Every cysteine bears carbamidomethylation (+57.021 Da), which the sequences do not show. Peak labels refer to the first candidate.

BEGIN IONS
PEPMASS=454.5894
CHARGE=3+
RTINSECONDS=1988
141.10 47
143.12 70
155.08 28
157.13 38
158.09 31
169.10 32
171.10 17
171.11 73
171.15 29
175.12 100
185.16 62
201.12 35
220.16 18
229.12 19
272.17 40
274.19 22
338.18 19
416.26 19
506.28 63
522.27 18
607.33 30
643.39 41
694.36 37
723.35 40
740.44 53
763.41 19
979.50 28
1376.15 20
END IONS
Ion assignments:
143.12  a2+
158.09  y1-NH3+
171.11  b2+
175.12  y1+
201.12  int(VT)
229.12  int(ID)
272.17  y2+
506.28  y4+
607.33  y5+
763.41  y7+
979.50  y9+
Candidate: VAVIDTGVTPHPR
Confidence: 99%
Elemental formula: C60H100N18O18; Theoretical neutral mass: 1360.7463 Da; Mass error: +0.1 ppm; Intensity explained: 48%; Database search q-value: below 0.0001; Order not fixed by the main ion series: V1-A2, V3-I4, D5-T6, G7-V8, P10-H11

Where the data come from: Sampled organism(s): Mycobacterium tuberculosis. Protease used: trypsin. For these measurements the instrument was Q Exactive.